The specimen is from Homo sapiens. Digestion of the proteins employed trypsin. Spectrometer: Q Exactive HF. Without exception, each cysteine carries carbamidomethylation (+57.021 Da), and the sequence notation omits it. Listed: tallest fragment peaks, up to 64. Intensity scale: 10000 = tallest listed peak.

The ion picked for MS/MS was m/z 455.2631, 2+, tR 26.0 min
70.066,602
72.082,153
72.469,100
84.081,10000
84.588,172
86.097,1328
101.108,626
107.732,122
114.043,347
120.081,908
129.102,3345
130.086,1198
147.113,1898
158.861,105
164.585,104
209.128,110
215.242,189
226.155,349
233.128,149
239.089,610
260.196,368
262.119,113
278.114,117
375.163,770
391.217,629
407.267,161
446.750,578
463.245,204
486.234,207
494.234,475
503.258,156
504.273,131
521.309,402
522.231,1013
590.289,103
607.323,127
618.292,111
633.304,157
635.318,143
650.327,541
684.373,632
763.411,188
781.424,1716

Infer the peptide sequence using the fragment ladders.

The precursor is at m/z 455.2631, its charge is 2+, and its neutral mass is 908.512 Da.

y ions in order from the C-terminus, measured from water plus a proton (19.018):
y1 147.113: +128.095 = K
y2 260.196: +113.083 = L/I
y3 407.267: +147.071 = F
y4 521.309: +114.042 = N
y5 684.373: +163.064 = Y
y6 781.424: +97.051 = P
Taking the last y ion from MH+ leaves 128.09 = K

The b-ion series, read from the N-terminus, with a start of 1.007 (one proton):
b2 226.155: +225.148 = a mass that would fit K + P
b4 503.258: +277.103 = a mass that would fit N + Y
b5 650.327: +147.069 = F
b6 763.411: +113.084 = L/I
MH+ less water exceeds the last b ion by 128.10, corresponding to K

KPYNFLK matches; calculated mass 908.512 Da. The masses do not tell L from I, so that choice is not read from the ladders.

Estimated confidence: 0.99
Labelled peaks:
imm(P)	70.066
imm(K-NH3)	84.081
imm(L/I)	86.097
a1	101.108
imm(F)	120.081
y1-H2O	129.102
y1-NH3	130.086
y1	147.113
b2-NH3	209.128
b2	226.155
y2	260.196
int NF	262.119
int YN	278.114
int PYN	375.163
y6++	391.217
y3	407.267
precursor-NH3++	446.750
b4-NH3	486.234
b4	503.258
y4-NH3	504.273
y4	521.309
int PYNF	522.231
b5-NH3	633.304
int PYNFL	635.318
b5	650.327
y5	684.373
b6	763.411
y6	781.424